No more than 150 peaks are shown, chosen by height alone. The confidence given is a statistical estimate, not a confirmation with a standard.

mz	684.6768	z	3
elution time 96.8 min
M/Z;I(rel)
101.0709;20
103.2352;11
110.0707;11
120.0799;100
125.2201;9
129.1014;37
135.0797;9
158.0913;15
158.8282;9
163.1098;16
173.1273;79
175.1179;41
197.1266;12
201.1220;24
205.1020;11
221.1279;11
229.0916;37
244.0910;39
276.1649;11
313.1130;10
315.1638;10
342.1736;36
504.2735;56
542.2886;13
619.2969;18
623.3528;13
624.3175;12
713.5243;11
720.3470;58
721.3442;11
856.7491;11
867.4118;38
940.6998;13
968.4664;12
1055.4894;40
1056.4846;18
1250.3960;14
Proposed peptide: TVNNLVDQLSTFTDEVTR
Reliability: 99%
Chemical formula: C87H142N24O33; Precursor mass error: -4.2 ppm; Bond coverage: 11 of 17; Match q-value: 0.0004; Source protein: Circadian input-output histidine kinase CikA (SCO5748, O86808); Organism: Streptomyces coelicolor; Residues the ladder does not order: T1-V2, N4-L5, V6-L9, E15-V16
Fragment annotation: 101.0709 imm(Q), 120.0799 imm(F), 158.0913 y1-NH3, 173.1273 a2, 175.1179 y1, 201.1220 b2, 229.0916 NN internal, 244.0910 DQ internal, 276.1649 y2, 315.1638 b3, 342.1736 NNL internal, 504.2735 y4, 542.2886 b5, 619.2969 y5, 623.3528 b6-H2O, 720.3470 y6, 721.3442 y6 13C, 867.4118 y7, 968.4664 y8, 1055.4894 y9, 1056.4846 y9 13C

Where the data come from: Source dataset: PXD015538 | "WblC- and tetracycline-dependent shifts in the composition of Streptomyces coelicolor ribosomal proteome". The sample originates from Streptomyces coelicolor A3(2). YEME cultures treated with 0.25 µg/ml tetracycline for 2 h; 70S ribosomes purified by sucrose gradient, urea denatured, reduced, alkylated, trypsin digested, C18 cleaned; nanoLC C18 100 min gradient, Q Exactive HCD, label-free quantification in MaxQuant. Sample details: strain: A3(2); material: 70S ribosome fraction; genotype: wblC deletion mutant; treatment: tetracycline; dose: 0.25 µg/ml; time: 2 h. Proteolysis: trypsin. The spectra come from Q Exactive, and fragmentation was by HCD.